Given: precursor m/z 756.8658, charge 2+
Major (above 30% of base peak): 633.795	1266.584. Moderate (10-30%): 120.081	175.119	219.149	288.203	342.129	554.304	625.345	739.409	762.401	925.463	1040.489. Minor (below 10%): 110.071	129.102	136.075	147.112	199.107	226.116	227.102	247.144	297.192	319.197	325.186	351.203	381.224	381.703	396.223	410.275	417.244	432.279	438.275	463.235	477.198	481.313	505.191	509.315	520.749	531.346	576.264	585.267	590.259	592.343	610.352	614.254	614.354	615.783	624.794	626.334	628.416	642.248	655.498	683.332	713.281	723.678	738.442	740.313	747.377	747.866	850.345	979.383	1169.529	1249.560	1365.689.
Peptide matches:
1. FVPEDYHAHEIR	very strong, 99%
Calculated mass: 1511.7157 Da
Precursor error: +0.9 ppm
Explained intensity: 75%
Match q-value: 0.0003
Measured neutral mass: 1511.717 Da
Order not fixed by the main ion series: none
Matched peaks:
  633.80 y_10++
  1266.58 y_10
  219.15 a_2
  175.12 y_1
  120.08 imm F
  288.20 y_2
  762.40 y_6
  625.35 y_5
  554.30 y_4
  342.13 int. PED
  925.46 y_7
  1040.49 y_8
  520.75 y_8++
  247.14 b_2
  463.24 y_7++
  642.25 int. PEDYH
  1169.53 y_9
  585.27 y_9++
  199.11 int. PE-CO
  747.87 p-H2O++
  227.10 int. PE
  624.79 y_10-H2O++
  417.24 y_3
  110.07 imm H
  505.19 int. PEDY
  381.70 y_6++
  683.33 y_11++
  136.08 imm Y
  576.26 y_9-H2O++
  1249.56 y_10-NH3

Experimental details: Proteolysis was carried out with trypsin. The measurements used Orbitrap Fusion as the mass spectrometer and HCD for fragmentation.